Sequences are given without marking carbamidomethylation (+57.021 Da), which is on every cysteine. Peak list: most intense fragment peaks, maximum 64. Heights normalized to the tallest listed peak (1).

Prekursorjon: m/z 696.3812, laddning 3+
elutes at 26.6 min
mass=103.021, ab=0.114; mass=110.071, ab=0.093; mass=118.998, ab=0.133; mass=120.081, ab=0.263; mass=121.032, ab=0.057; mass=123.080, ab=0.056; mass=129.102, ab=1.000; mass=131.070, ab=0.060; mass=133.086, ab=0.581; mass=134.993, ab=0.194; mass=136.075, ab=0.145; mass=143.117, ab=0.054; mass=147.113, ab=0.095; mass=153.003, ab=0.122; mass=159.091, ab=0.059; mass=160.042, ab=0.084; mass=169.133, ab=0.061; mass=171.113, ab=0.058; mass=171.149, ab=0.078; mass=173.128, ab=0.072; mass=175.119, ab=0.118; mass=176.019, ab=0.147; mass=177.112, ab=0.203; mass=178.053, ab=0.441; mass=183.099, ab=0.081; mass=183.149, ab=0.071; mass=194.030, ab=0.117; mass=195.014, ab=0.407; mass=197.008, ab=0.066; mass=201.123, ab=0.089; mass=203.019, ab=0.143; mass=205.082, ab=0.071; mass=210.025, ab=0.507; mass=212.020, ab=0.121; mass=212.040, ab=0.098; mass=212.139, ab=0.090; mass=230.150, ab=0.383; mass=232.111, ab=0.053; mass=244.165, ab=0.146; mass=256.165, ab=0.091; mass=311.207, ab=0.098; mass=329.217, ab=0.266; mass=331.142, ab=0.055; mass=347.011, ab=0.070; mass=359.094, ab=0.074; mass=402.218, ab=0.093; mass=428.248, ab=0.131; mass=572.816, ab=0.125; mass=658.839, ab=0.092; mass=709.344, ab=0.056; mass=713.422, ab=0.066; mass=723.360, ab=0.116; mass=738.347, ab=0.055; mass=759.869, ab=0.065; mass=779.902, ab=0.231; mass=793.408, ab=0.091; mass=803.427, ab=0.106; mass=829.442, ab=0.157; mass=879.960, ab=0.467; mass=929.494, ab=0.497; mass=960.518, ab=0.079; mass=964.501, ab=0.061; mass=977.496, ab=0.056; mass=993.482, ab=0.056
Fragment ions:
m/z 175.119: y1
m/z 803.427: y6
m/z 402.218: y6(2+)
m/z 572.816: y9(2+)
m/z 658.839: y11(2+)
m/z 723.360: y12(2+)
m/z 779.902: y13(2+)
m/z 829.442: y14(2+)
m/z 879.960: y15(2+)
m/z 929.494: y16(2+)
m/z 230.150: b2
m/z 329.217: b3
m/z 212.139: b2-H2O
m/z 311.207: b3-H2O
m/z 256.165: b5-H2O(2+)
Assignment: TKVTVLEGDILDAQCLRR - 99%
Mods: only the fixed ones
Elemental formula: C88H155N27O29S
Calculated mass: 2086.1205 Da
Precursor error: +0.6 ppm
Share of listed intensity explained: 29%
Bonds covered: 9 of 17
Protein match: 3 beta-hydroxysteroid dehydrogenase/Delta 5-->4-isomerase type 1 (Hsd3b1, P24815)
Position in protein: 54-71

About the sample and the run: Sample origin: Mus musculus. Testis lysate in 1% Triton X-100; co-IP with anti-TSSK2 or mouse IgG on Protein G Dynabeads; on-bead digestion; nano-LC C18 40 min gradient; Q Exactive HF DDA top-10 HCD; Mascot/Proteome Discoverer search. Experimental condition: strain: C57BL/6; material: testis lysate; treatment: anti-TSSK2 immunoprecipitation; extract: co-immunoprecipitation on Protein G beads. Digestion: trypsin. The fragmentation method was HCD, and the measurements were made on Q Exactive HF.